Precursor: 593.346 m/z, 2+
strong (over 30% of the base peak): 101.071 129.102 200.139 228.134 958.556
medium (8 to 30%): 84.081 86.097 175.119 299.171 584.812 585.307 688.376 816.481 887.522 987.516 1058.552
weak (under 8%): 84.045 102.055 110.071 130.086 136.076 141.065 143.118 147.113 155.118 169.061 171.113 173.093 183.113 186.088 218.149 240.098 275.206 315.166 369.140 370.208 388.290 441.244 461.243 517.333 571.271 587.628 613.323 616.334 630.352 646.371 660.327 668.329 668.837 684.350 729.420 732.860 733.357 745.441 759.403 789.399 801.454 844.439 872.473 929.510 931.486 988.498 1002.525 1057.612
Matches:
- (cam)-AVAAAVEELKK | medium
Precursor neutral mass: 1184.677 Da
Fragment assignments: 200.139 -> a2 | 958.556 -> y9 | 101.071 -> a1 | 228.134 -> b2 | 129.102 -> y1-H2O | 84.081 -> K-NH3 immonium | 86.097 -> L/I immonium | 887.522 -> y8 | 299.171 -> b3 | 816.481 -> y7 | 147.113 -> y1 | 370.208 -> b4 | 143.118 -> internal VA-CO | 171.113 -> internal VA | 84.045 -> E-H2O immonium | 275.206 -> y2 | 388.290 -> y3 | 102.055 -> E immonium | 130.086 -> y1-NH3 | 745.441 -> y6 | 646.371 -> y5 | 1057.612 -> y10 | 517.333 -> y4 | 441.244 -> b5

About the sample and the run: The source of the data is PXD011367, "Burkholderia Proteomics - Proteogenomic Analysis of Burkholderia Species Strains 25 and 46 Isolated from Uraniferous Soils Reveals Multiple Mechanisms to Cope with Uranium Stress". Origin (species): Burkholderia sp. H5.7(2011). Experimental condition: strain: SRS-46; genome: SAMN08567954; material: cells; treatment: uranyl nitrate; dose: 1000 µM uranium; time: 1 day; medium: 4 M medium with 0.04% yeast extract. The enzyme used for digestion was trypsin. Note that the instrument was Q Exactive.